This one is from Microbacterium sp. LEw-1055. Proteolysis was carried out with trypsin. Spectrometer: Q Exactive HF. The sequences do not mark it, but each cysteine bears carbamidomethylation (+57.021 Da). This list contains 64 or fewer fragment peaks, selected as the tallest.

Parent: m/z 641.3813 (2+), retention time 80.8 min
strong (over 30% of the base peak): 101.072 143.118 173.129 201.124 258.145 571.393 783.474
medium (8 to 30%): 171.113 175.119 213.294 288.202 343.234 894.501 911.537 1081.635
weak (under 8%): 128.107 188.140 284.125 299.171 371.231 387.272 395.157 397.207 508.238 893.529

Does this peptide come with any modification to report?
Negative.

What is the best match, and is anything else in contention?
SIGIQPDALVLR 99%

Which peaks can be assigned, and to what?
101.072  imm. Q
143.118  internal-IG-CO
171.113  internal-IG
173.129  a2
175.119  y1
201.124  b2
258.145  b3
284.125  internal-PDA
288.202  y2
299.171  internal-GIQ
343.234  a4
371.231  b4
387.272  y3
397.207  internal-PDAL
571.393  y5
783.474  y7
893.529  y8-H2O
894.501  y8-NH3
911.537  y8
1081.635  y10